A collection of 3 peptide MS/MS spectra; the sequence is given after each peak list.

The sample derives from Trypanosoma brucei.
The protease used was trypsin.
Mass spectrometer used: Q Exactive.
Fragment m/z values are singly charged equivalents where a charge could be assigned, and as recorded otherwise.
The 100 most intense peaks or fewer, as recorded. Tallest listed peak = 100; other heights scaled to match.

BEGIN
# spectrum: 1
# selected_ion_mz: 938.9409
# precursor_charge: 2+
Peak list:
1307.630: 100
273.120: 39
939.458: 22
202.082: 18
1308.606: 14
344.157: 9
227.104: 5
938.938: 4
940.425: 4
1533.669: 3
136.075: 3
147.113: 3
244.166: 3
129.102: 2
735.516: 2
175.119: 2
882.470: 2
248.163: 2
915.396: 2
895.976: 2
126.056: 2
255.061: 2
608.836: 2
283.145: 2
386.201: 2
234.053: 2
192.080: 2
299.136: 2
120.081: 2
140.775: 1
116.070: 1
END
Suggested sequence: SNAAPEPPC(cam)ASASEFLTK (prob. 0.90)
Precursor error: -0.0 ppm
Bonds covered: 6 of 17
Matched peaks: imm F at 120.081, y1-H2O+ at 129.102, y1+ at 147.113, b2+ at 202.082, int PE at 227.104, y2+ at 248.163, b3+ at 273.120, b4+ at 344.157, precursor++ at 938.938, y12+ at 1307.630

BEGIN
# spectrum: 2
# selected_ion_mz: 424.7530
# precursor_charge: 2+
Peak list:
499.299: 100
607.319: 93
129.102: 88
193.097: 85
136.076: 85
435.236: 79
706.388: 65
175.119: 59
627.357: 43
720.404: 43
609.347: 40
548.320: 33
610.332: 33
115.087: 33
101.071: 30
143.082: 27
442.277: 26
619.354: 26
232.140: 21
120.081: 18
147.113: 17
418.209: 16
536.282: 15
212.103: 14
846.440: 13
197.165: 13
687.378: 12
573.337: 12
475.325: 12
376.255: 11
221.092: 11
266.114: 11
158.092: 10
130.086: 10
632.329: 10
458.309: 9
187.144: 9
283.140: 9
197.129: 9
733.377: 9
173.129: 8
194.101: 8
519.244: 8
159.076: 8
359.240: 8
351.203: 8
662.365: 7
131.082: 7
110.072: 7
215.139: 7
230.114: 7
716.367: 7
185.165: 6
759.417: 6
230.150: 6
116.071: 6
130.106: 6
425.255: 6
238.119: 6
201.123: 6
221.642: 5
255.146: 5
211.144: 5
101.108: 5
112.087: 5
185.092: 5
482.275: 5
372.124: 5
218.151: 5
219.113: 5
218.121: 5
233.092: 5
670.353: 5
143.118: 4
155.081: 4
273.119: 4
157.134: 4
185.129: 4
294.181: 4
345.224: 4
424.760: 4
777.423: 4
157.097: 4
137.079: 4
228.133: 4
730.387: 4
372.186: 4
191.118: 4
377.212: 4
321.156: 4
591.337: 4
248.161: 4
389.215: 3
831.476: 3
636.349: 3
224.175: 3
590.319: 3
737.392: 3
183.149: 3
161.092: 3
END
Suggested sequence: KIAFVDR (prob. 0.99)
Precursor error: -0.2 ppm
Bonds covered: 5 of 6
Matched peaks: a1+ at 101.108, imm R-NH3 at 112.087, imm F at 120.081, y1-NH3+ at 158.092, y1+ at 175.119, b4-H2O++ at 221.642, b2-H2O+ at 224.175, y2-NH3+ at 273.119, y3-NH3+ at 372.186, y3+ at 389.215, b4-H2O+ at 442.277, y4+ at 536.282, y5+ at 607.319, y6+ at 720.404

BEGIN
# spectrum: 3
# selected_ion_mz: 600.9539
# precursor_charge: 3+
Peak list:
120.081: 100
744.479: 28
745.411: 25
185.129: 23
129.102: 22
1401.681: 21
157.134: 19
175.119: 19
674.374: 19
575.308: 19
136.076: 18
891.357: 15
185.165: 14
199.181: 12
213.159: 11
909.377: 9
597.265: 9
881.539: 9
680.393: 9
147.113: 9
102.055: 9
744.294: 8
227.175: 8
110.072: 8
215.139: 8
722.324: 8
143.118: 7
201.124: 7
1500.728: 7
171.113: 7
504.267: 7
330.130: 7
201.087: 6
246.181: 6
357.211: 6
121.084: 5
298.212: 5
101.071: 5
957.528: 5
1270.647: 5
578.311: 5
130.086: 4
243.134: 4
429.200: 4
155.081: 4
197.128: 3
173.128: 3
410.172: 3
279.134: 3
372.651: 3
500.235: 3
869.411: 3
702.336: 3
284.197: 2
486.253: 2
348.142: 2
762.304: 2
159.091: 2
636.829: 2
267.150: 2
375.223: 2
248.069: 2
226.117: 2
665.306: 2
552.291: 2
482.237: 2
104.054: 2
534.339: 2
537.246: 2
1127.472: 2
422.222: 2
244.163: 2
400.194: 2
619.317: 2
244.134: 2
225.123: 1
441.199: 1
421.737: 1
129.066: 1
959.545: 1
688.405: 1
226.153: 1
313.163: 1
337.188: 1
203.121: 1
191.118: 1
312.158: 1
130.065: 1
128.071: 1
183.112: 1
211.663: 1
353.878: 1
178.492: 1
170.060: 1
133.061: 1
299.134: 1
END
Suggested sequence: EDVRDM(ox)FFAVAEEVK (prob. 0.99)
Precursor error: -0.1 ppm
Bonds covered: 9 of 14
Matched peaks: a1+ at 102.055, imm M at 104.054, imm F at 120.081, imm F M+1 at 121.084, y1-H2O+ at 129.102, y1-NH3+ at 130.086, int AV-CO at 143.118, y1+ at 147.113, int AV at 171.113, int AE at 201.087, y2+ at 246.181, b5-H2O++ at 299.134, int AEE at 330.130, y3-H2O+ at 357.211, b6-H2O++ at 372.651, y3+ at 375.223, int VAEE at 429.200, b4-H2O+ at 482.237, y4-H2O+ at 486.253, y4+ at 504.267, y5+ at 575.308, b5-H2O+ at 597.265, y6+ at 674.374, b6-H2O+ at 744.294, y7+ at 745.411, b6+ at 762.304, b7-H2O+ at 891.357, b7+ at 909.377, b9+ at 1127.472